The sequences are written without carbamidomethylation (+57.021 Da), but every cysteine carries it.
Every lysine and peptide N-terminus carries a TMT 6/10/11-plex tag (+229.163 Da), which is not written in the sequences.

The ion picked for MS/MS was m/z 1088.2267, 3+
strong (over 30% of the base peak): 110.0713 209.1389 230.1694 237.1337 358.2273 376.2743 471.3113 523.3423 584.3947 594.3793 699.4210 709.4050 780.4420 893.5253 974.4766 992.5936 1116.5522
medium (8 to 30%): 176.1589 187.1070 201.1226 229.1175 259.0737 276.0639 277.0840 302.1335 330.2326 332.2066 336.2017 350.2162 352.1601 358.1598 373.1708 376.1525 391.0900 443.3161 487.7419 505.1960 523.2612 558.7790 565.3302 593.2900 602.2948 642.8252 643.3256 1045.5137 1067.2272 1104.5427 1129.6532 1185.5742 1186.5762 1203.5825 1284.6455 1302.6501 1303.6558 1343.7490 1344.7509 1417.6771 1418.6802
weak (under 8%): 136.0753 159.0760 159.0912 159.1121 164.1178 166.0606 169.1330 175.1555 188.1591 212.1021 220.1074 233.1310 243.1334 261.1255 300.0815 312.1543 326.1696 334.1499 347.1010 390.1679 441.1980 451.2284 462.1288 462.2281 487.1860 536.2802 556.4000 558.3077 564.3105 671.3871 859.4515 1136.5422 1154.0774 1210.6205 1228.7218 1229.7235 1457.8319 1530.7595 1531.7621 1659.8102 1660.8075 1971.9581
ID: QLLDCDAASVDLEM[Oxidation]IDVHVLADAFK [99%]
PTMs: oxidation on M14; Formula: C137[13C]8H234N32[15N]2O46S2; Calculated mass: 3261.6667 Da; Precursor mass error: -2.6 ppm; Protein: Phosphatidylinositol 3-kinase regulatory subunit alpha (Pik3r1, P26450); Position in protein: 163-187
Explained peaks: 110.0713 (imm H), 159.0760 (internal-AS), 159.1121 (internal-SV-CO), 187.1070 (internal-SV), 201.1226 (internal-LD-CO), 209.1389 (internal-VH-CO), 229.1175 (internal-LD), 230.1694 (whole tag), 233.1310 (internal-M[Oxidation]I-CO), 237.1337 (internal-VH), 243.1334 (internal-LE), 259.0737 (internal-EM[Oxidation]-H2O), 261.1255 (internal-M[Oxidation]I), 276.0639 (internal-DC), 277.0840 (internal-EM[Oxidation]), 302.1335 (internal-SVD), 330.2326 (a1), 336.2017 (internal-VHV), 347.1010 (internal-CDA), 350.2162 (internal-HVL), 352.1601 (internal-DVH), 358.1598 (internal-DLE), 358.2273 (b1), 373.1708 (internal-ASVD), 376.1525 (internal-M[Oxidation]ID), 376.2743 (y1), 390.1679 (internal-LEM[Oxidation]), 391.0900 (internal-DCD), 443.3161 (a2), 451.2284 (internal-DVHV), 462.1288 (internal-DCDA), 471.3113 (b2), 505.1960 (internal-DLEM[Oxidation]), 523.3423 (y2), 556.4000 (a3), 565.3302 (y8 2+), 584.3947 (b3), 594.3793 (y3), 699.4210 (b4), 709.4050 (y4), 780.4420 (y5), 859.4515 (b5), 893.5253 (y6), 974.4766 (b6), 992.5936 (y7), 1045.5137 (b7), 1116.5522 (b8), 1129.6532 (y8), 1185.5742 (b19 2+), 1203.5825 (b9), 1228.7218 (y9), 1229.7235 (y9 iso1), 1284.6455 (b10-H2O), 1302.6501 (b10), 1303.6558 (b10 iso1), 1343.7490 (y10), 1344.7509 (y10 iso1), 1417.6771 (b11), 1418.6802 (b11 iso1), 1530.7595 (b12), 1531.7621 (b12 iso1), 1659.8102 (b13), 1660.8075 (b13 iso1)

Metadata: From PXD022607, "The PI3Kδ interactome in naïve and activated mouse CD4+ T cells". Organism: Mus musculus. Enzyme: trypsin. Spectra from Q Exactive Plus, fragmentation method HCD.